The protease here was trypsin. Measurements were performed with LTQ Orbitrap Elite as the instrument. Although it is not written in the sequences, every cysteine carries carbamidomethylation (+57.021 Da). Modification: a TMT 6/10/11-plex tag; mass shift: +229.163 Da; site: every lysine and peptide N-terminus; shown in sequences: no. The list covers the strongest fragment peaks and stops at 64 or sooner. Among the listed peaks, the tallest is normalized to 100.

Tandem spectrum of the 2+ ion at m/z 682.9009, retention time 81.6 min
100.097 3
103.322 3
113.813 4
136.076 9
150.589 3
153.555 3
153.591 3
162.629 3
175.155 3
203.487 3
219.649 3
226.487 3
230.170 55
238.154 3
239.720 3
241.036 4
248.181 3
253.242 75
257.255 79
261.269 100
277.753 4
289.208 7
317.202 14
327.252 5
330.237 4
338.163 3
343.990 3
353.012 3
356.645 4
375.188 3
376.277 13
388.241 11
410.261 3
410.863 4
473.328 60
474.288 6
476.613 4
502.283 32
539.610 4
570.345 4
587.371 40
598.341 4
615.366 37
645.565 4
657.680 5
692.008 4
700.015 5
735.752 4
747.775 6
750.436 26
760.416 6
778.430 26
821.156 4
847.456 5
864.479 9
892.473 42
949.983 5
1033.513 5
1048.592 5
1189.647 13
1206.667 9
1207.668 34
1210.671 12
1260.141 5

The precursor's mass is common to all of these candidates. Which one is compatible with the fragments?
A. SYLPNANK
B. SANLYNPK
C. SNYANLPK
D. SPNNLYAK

Best fit: B
Per candidate, the matched b and y ions number 3 for A, 11 for B, 5 for C and 3 for D.

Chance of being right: 99%
Fragment matches: 473.328 is y2, 230.170 is whole tag, 892.473 is b6, 587.371 is y3, 615.366 is b4, 502.283 is b3, 750.436 is y4, 778.430 is b5, 317.202 is b1, 376.277 is y1, 388.241 is b2, 864.479 is a6, 136.076 is immonium Y, 289.208 is a1, 760.416 is b5-H2O, 474.288 is a3, 1048.592 is y7, 598.341 is b4-NH3, 570.345 is y3-NH3